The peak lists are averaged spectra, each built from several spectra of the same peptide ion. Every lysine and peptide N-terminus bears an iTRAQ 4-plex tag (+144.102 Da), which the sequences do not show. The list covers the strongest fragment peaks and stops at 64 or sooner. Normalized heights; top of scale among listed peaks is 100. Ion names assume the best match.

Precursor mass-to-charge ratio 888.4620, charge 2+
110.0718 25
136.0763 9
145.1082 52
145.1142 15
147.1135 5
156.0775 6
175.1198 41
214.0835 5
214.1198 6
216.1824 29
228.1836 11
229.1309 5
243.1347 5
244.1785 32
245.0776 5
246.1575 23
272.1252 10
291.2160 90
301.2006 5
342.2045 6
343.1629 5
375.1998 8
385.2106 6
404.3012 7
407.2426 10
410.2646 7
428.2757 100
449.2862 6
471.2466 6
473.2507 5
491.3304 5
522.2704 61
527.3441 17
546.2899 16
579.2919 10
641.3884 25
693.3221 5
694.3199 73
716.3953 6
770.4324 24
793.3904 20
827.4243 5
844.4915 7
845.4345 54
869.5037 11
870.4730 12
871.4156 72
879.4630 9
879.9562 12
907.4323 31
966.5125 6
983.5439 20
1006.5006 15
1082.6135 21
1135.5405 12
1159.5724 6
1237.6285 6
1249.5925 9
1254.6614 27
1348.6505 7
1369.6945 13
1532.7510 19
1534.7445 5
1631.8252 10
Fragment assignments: 291.2160 (y1), 428.2757 (y2), 527.3441 (y3), 641.3884 (y4), 770.4324 (y5), 869.5037 (y6), 983.5439 (y7), 1082.6135 (y8), 1254.6614 (y10), 1369.6945 (y11), 1532.7510 (y12), 244.1785 (b1), 407.2426 (b2), 522.2704 (b3), 579.2919 (b4), 694.3199 (b5), 793.3904 (b6), 907.4323 (b7), 1006.5006 (b8), 1135.5405 (b9), 1249.5925 (b10), 1348.6505 (b11), 410.2646 (y2-H2O), 966.5125 (y7-NH3), 1237.6285 (y10-NH3), 216.1824 (a1), 879.4630 (p-H2O(2+)), 879.9562 (p-NH3(2+)), 214.1198 (int. VN), 272.1252 (int. GDV), 343.1629 (int. NVE), 110.0718 (Imm-H), 136.0763 (Imm-Y), 145.1082 (cleaved tag)
Hits:
#1 VYDGDVNVENVHK (prob. 99%)
Formula: C72[13C]6H122N20[15N]2O25
Intensity explained: 69%
Cleavages seen: 12 of 12

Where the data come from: Biological source: Plasmodium falciparum. Dissociation method: HCD.